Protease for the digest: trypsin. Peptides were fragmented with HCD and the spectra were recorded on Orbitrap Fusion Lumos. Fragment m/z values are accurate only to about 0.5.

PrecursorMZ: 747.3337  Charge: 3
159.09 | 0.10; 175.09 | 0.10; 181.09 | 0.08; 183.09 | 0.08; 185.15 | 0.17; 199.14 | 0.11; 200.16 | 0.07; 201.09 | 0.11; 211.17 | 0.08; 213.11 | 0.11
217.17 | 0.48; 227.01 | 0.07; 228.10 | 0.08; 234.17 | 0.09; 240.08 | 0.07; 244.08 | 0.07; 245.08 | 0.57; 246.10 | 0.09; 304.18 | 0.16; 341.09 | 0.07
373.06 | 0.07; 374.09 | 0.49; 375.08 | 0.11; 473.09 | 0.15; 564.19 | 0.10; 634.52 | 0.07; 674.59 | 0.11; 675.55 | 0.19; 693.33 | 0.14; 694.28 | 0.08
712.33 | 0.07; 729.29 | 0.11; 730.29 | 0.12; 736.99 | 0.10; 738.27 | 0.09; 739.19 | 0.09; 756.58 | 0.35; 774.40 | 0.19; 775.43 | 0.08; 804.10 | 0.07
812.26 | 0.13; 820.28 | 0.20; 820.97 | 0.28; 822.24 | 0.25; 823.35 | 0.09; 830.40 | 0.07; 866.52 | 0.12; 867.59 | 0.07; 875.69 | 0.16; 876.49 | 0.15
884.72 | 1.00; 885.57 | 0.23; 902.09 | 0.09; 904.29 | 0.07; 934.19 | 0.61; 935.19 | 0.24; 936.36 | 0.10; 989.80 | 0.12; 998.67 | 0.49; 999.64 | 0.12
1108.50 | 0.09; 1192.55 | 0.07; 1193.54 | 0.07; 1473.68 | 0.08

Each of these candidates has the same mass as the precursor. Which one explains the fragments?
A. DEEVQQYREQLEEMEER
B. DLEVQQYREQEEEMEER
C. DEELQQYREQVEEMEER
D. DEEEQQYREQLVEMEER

A. b and y ions matched to peaks: 20 for A, 9 for B, 12 for C and 11 for D.

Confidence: 99%
Assigned peaks: y(1) (175.09); a(2) or y(3)(2+) (217.17); b(2)-H2O (227.01); b(2) (245.08); y(2) (304.18); b(3) (374.09); b(3) M+1 (375.08); b(4) (473.09); y(4) (564.19); y(10)(2+) (674.59); y(5) (693.33); y(5) M+1 (694.28); b(6)-NH3 (712.33); b(6) (729.29); y(11)(2+) (756.58); b(12)(2+) (774.40); y(12)(2+) (820.28); y(6) (822.24); y(6) M+1 (823.35); y(13)(2+) (884.72); b(14)(2+) (904.29); y(14)(2+) (934.19); y(15)(2+) (998.67); y(9) (1192.55)